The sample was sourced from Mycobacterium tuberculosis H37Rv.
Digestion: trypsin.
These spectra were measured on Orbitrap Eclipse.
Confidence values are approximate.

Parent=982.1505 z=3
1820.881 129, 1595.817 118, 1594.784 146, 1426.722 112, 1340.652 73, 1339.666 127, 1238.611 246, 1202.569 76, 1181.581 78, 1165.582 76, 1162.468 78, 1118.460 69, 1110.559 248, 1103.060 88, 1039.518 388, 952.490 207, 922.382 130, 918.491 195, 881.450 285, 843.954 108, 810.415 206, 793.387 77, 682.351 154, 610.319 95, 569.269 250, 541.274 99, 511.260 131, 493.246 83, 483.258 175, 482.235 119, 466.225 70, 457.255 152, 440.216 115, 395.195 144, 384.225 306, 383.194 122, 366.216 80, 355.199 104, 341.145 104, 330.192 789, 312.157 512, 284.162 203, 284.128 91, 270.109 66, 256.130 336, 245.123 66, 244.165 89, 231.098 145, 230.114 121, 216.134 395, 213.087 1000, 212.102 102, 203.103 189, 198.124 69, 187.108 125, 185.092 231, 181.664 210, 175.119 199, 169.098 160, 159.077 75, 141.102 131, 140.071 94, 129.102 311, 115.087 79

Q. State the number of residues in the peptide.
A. Its length is 31 residues.

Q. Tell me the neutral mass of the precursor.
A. From (m/z − 1.00728) × 3 we get 2943.430 Da.

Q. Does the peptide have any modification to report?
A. Nope.

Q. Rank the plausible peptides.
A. TEPDVAGAPASKPEPASTGAASAAQLSGYSR - 0.99

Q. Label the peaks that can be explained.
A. y1 at 175.119, y4 at 482.235, y5 at 569.269, y6 at 682.351, y7 at 810.415, y8 at 881.450, y9 at 952.490, y10 at 1039.518, y11 at 1110.559, y12 at 1181.581, y13 at 1238.611, y14 at 1339.666, y17 at 1594.784, y19 at 1820.881, b2 at 231.098, y2-NH3 at 245.123, y7-NH3 at 793.387, y10-H2O^2 at 511.260, b2-H2O at 213.087, a2 at 203.103, int. TGA-H2O at 212.102, int. TGA at 230.114, int. PAS at 256.130, int. PDV at 312.157, int. KPE at 355.199, int. PDVA at 383.194, int. PASK at 384.225, int. PEPA at 395.195, int. PDVAG at 440.216, int. PASKPE at 610.319

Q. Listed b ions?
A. b2.